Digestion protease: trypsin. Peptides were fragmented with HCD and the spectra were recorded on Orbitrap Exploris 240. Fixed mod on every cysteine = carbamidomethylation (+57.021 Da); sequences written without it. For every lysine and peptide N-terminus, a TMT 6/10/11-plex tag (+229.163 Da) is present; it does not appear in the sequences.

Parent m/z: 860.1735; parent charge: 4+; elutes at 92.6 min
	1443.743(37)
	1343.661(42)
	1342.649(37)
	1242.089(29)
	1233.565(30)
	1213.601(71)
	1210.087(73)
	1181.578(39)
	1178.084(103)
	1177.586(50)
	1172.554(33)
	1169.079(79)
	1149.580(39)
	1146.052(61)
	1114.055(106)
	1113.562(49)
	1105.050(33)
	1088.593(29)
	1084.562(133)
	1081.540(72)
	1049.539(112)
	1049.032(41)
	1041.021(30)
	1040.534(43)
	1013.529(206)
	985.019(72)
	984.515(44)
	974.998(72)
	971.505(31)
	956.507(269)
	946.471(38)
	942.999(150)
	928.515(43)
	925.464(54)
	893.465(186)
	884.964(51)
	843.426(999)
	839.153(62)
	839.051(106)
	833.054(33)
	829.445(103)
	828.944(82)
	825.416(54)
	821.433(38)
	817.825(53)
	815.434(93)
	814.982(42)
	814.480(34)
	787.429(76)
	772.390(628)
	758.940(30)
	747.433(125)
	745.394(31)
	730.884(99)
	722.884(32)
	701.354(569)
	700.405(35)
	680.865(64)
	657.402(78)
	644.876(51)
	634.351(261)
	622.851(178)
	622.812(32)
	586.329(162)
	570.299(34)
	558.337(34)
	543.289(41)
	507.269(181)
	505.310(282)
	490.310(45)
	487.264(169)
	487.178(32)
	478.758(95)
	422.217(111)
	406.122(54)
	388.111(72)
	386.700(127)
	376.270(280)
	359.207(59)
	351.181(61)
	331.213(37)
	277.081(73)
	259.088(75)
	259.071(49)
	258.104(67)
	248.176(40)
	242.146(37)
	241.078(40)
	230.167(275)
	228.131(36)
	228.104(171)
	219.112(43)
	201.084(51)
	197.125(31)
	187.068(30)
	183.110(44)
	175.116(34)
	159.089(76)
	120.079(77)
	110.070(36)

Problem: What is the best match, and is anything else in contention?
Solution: EQVDAALGAEEM[+15.9949]VEM[+15.9949]LTDRNLNLEEK - 99%

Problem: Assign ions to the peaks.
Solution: b(6)+ at 843.426; b(5)+ at 772.390; b(4)+ at 701.354; y(2)+ at 505.310; y(1)+ at 376.270; intact tag at 230.167; b(7)+ at 956.507; y(3)+ at 634.351; b(8)+ at 1013.529; y(13)-CH4SO++ at 893.465; y(8)++ at 622.851; b(2)+ at 487.264; b(3)+ at 586.329; y(14)-CH4SO++ at 942.999; b(9)+ at 1084.562; y(4)+ at 747.433; y(10)++ at 730.884; a(6)+ at 815.434; y(11)++ at 787.429; EE internal at 259.088; EM[+15.9949] internal at 277.081; y(14)++ at 974.998; EEM[+15.9949]-H2O internal at 388.111; b(10)+ at 1213.601; DAA internal at 258.104; b(1)+ at 359.207; b(6)-H2O+ at 825.416; EEM[+15.9949] internal at 406.122; y(13)++ at 925.464; AE internal at 201.084; EM[+15.9949]-H2O internal at 259.071; a(7)+ at 928.515; b(11)+ isotope at 1343.661; EE-H2O internal at 241.078; a(1)+ at 331.213; y(10)-NH3+ at 1443.743; b(11)+ at 1342.649; ALG internal at 242.146; QV internal at 228.131; a(3)+ at 558.337; DA internal at 187.068; y(7)+ at 1088.593

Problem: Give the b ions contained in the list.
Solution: b1, b2, b3, b4, b5, b6, b7, b8, b9, b10 and b11.

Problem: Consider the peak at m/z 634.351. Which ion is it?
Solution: The ion y(3)+ gives the peak at m/z 634.351; it corresponds to the last 3 residues (EEK), charge 1+.

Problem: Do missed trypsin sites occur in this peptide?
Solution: 1 in total, after R19.

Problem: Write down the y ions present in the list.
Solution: y1, y2, y3, y4, y7, y8, y10, y11, y13 and y14.